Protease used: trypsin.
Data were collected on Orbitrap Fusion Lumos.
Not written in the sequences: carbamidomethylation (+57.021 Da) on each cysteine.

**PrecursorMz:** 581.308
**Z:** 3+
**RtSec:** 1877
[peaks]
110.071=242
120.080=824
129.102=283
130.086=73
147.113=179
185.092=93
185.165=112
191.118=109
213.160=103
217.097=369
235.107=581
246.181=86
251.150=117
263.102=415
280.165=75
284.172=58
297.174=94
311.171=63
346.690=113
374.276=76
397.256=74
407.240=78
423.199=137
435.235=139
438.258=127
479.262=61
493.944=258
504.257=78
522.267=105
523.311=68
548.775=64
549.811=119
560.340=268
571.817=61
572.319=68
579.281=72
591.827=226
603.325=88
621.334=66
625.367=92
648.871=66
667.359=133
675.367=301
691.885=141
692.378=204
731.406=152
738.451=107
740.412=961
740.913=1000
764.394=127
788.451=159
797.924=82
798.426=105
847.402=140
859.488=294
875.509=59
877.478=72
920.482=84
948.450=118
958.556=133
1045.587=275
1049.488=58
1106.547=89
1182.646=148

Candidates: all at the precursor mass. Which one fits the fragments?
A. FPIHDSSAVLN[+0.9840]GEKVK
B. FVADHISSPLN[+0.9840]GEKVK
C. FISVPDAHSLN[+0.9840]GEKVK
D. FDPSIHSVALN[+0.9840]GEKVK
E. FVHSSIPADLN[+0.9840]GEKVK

Option D: FDPSIHSVALN[+0.9840]GEKVK.

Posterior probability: 99%
Peak assignments:
| m/z | ion |
|---|---|
| 147.113 | y1 +K |
| 246.181 | y2 +V |
| 374.276 | y3 +K |
| 560.340 | y5 +GE |
| 675.367 | y6 +N[+0.9840] |
| 788.451 | y7 +L |
| 859.488 | y8 +A |
| 958.556 | y9 +V |
| 1045.587 | y10 +S |
| 1182.646 | y11 +H |
| 591.827 | y11 2+ |
| 691.885 | y13 2+ +SI |
| 740.412 | y14 2+ +P |
| 493.944 | y14 3+ |
| 797.924 | y15 2+ +D |
| 263.102 | b2 +FD |
| 129.102 | y1-H2O |
| 130.086 | y1-NH3 |
| 731.406 | y14-H2O 2+ |
| 235.107 | a2 |
| 185.092 | int(PS) |
| 251.150 | int(IH) |
| 435.235 | int(PSIH) |
| 522.267 | int(PSIHS) |
| 621.334 | int(PSIHSV) |
| 110.071 | Imm-H |
| 120.080 | Imm-F |
| 740.913 | y14 2+ 13C |
| 798.426 | y15 2+ 13C |